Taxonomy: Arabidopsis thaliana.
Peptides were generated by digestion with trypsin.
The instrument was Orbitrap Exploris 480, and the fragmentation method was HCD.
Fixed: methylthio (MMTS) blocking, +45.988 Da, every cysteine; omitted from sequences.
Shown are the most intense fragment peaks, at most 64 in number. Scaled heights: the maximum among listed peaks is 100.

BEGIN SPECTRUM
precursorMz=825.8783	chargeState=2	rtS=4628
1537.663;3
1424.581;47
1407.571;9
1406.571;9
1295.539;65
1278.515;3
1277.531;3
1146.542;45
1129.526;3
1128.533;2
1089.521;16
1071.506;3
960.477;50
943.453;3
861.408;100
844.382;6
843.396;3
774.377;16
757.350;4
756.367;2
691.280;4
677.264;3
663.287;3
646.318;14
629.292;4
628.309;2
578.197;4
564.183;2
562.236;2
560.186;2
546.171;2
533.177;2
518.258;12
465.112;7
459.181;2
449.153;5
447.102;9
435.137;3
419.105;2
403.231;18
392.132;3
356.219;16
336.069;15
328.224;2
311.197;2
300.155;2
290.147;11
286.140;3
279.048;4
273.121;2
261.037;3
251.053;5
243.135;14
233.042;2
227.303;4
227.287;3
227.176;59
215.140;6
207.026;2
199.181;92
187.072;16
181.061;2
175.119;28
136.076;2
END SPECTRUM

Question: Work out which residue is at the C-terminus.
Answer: Arginine, i.e. R.

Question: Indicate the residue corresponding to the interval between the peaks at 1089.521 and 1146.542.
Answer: Observed 57.021, residue mass 57.021, matched to glycine (G).

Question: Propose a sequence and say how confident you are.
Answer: LLECGEVSQQDIDR
Certainty: 99%
Could also be: nothing close

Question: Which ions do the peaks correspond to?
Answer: 175.119 (y1); 290.147 (y2); 403.231 (y3); 518.258 (y4); 646.318 (y5); 774.377 (y6); 861.408 (y7); 960.477 (y8); 1089.521 (y9); 1146.542 (y10); 1295.539 (y11); 1424.581 (y12); 1537.663 (y13); 227.176 (b2); 356.219 (b3); 562.236 (b5); 691.280 (b6); 273.121 (y2-NH3); 628.309 (y5-H2O); 629.292 (y5-NH3); 756.367 (y6-H2O); 757.350 (y6-NH3); 843.396 (y7-H2O); 844.382 (y7-NH3); 943.453 (y8-NH3); 1071.506 (y9-H2O); 1128.533 (y10-H2O); 1277.531 (y11-H2O); 1278.515 (y11-NH3); 1406.571 (y12-H2O); 199.181 (a2); 328.224 (a3); 663.287 (a6); 187.072 (internal GE); 207.026 (internal CG); 215.140 (internal LE-CO); 243.135 (internal LE); 251.053 (internal EC-CO); 261.037 (internal EC-H2O); 279.048 (internal EC); 286.140 (internal GEV); 336.069 (internal ECG); 392.132 (internal LEC); 435.137 (internal CGEV); 449.153 (internal LECG); 459.181 (internal SQQD); 465.112 (internal ECGE); 1407.571 (y12-H2O isotope)

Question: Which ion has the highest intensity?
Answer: Ion: y7. m/z: 861.408. Corresponds to the last 7 residues (SQQDIDR), charge 1+.

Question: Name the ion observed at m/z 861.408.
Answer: m/z 861.408 is assigned as y7, that is, the last 7 residues (SQQDIDR), charge 1+.

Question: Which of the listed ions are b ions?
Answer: b2, b3, b5 and b6.